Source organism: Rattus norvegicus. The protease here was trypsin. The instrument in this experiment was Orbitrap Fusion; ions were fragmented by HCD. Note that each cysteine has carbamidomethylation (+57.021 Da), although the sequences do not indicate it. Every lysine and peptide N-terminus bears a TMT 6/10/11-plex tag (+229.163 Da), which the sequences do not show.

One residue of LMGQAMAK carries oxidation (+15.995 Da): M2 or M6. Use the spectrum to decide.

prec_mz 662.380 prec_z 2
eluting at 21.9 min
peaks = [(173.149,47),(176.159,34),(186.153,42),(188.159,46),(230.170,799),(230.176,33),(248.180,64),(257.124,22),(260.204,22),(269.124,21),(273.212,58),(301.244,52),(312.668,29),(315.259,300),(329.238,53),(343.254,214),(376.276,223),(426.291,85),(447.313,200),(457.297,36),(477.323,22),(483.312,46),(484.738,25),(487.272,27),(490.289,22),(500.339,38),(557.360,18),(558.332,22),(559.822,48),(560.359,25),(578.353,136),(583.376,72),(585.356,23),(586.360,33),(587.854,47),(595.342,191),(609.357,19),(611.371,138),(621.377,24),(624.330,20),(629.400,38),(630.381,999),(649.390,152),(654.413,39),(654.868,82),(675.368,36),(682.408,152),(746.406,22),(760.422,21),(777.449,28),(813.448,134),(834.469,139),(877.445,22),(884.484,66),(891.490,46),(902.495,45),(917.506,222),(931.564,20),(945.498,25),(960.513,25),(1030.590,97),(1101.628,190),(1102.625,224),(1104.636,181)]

The signal assigned to y3 at 578.353, y4 at 649.390 and y6 at 834.469 is compatible with M2 and not with M6. The modification is placed on M2, which gives LM(ox)GQAMAK.

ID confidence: 99%
Peak identities: y1 at 376.276, y2 at 447.313, y3 at 578.353, y4 at 649.390, y5 at 777.449, y6 at 834.469, b1 at 343.254, b2 at 490.289, b4 at 675.368, b5 at 746.406, b6 at 877.445, y5-NH3 at 760.422, y7-CH4SO at 917.506, b2-CH4SO at 426.291, b3-CH4SO at 483.312, b4-CH4SO at 611.371, b5-CH4SO at 682.408, b6-CH4SO at 813.448, b7-CH4SO at 884.484, a1 at 315.259, p-CH4SO++ at 630.381, GQA internal at 257.124, cleaved tag at 230.170